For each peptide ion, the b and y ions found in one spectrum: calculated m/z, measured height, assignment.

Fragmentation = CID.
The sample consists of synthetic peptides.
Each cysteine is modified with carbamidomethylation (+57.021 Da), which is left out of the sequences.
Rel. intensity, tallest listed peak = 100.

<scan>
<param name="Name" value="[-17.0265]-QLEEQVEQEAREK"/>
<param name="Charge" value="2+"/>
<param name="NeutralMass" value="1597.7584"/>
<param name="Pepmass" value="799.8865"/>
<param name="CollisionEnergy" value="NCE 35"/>
<MZ>225.123 276.155 354.166 432.257 483.209 494.757 503.294 558.786 611.267 623.307 632.336 662.312 687.828 710.336 726.834 744.370 760.395 839.378 889.437 988.506 1096.479 1116.564 1245.607 1323.618 1452.660</MZ>
<int>1 3 17 12 28 2 39 19 33 34 38 1 17 51 2 5 59 6 100 63 11 12 3 16 18</int>
<assignment>"b2" "y2" "b3" "y3" "b4" "y8 2+" "y4" "y9 2+" "b5" "y10 2+" "y5" "b11 2+" "y11 2+" "b6" "b12 2+" "y12 2+" "y6" "b7" "y7" "y8" "b9" "y9" "y10" "b11" "b12"</assignment>
</scan>

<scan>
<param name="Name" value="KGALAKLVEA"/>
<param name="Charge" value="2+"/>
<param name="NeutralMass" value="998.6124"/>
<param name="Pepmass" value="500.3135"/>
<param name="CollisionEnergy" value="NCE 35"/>
<MZ>186.124 219.098 257.161 285.192 315.695 318.166 341.734 370.245 372.237 391.268 407.755 431.250 436.266 441.282 455.790 559.345 569.377 630.382 682.461 743.466 781.529 814.503 871.525 910.572</MZ>
<int>4 14 4 2 1 8 10 24 2 19 3 5 1 92 72 15 26 28 27 12 100 15 83 3</int>
<assignment>"b2" "y2" "b3" "b6 2+" "y6 2+" "y3" "b7 2+" "b4" "y7 2+" "b8 2+" "y8 2+" "y4" "y9 2+" "b5" "b9 2+" "y5" "b6" "y6" "b7" "y7" "b8" "y8" "y9" "b9"</assignment>
</scan>

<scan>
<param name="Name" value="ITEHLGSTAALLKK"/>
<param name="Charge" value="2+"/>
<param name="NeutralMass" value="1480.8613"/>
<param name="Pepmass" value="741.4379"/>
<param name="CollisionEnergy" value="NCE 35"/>
<MZ>275.208 344.182 369.693 388.292 455.735 481.241 491.254 501.376 547.796 569.851 572.413 594.325 604.338 634.372 643.450 651.346 668.385 684.896 831.530 839.426 888.551 910.463 981.500 1001.635 1094.584 1138.694 1207.668 1267.737 1335.763</MZ>
<int>7 2 2 11 2 22 4 8 2 42 8 47 4 22 6 8 6 11 11 2 100 6 15 38 23 10 30 2 7</int>
<assignment>"y2" "b3" "b7 2+" "y3" "b9 2+" "b4" "b10 2+" "y4" "b11 2+" "y11 2+" "y5" "b5" "b12 2+" "y12 2+" "y6" "b6" "b13 2+" "y13 2+" "y8" "b8" "y9" "b9" "b10" "y10" "b11" "y11" "b12" "y12" "b13"</assignment>
</scan>

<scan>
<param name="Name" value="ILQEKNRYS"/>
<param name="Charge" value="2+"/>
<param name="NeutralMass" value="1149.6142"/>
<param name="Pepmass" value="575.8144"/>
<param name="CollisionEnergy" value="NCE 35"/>
<MZ>227.175 269.113 334.180 355.234 398.701 425.214 441.761 462.730 484.277 519.272 523.293 539.257 612.372 667.352 726.414 796.395 882.516 924.453 1037.537</MZ>
<int>15 5 2 13 5 16 44 44 15 100 53 60 4 49 5 58 2 49 2</int>
<assignment>"b2" "y2" "y5 2+" "b3" "y6 2+" "y3" "b7 2+" "y7 2+" "b4" "y8 2+" "b8 2+" "y4" "b5" "y5" "b6" "y6" "b7" "y7" "y8"</assignment>
</scan>

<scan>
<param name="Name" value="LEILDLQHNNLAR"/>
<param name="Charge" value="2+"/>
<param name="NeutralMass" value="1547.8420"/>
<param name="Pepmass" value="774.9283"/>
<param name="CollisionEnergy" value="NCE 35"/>
<MZ>243.134 246.156 356.218 359.240 362.696 426.725 469.302 473.283 483.267 538.790 540.781 584.329 587.326 597.323 652.354 653.865 697.413 718.386 724.385 825.472 852.443 962.531 965.528 1076.573 1080.554 1190.616 1193.639 1303.700 1306.723 1374.738</MZ>
<int>13 3 17 5 2 2 4 12 9 3 19 22 46 40 5 89 10 11 100 8 68 20 63 9 67 6 25 9 7 12</int>
<assignment>"b2" "y2" "b3" "y3" "y6 2+" "y7 2+" "b4" "y4" "y8 2+" "b9 2+" "y9 2+" "b5" "y5" "y10 2+" "b11 2+" "y11 2+" "b6" "y12 2+" "y6" "b7" "y7" "b8" "y8" "b9" "y9" "b10" "y10" "b11" "y11" "b12"</assignment>
</scan>

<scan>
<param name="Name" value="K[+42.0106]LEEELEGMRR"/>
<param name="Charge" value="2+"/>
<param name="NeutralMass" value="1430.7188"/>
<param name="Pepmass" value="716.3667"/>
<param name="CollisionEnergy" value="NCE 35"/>
<MZ>284.197 324.666 331.220 336.166 381.208 392.708 413.239 445.729 457.229 462.261 485.740 510.251 519.282 542.282 551.260 574.772 629.311 631.314 648.325 671.325 761.409 784.409 890.451 913.451 970.473 1019.494 1101.513 1148.536 1257.614 1261.620</MZ>
<int>35 4 4 2 12 2 45 33 10 4 2 98 100 24 3 21 26 59 13 27 41 16 29 22 4 14 2 10 72 3</int>
<assignment>"b2" "y5 2+" "y2" "b5 2+" "y6 2+" "b6 2+" "b3" "y7 2+" "b7 2+" "y3" "b8 2+" "y8 2+" "y4" "b4" "b9 2+" "y9 2+" "b10 2+" "y10 2+" "y5" "b5" "y6" "b6" "y7" "b7" "b8" "y8" "b9" "y9" "b10" "y10"</assignment>
</scan>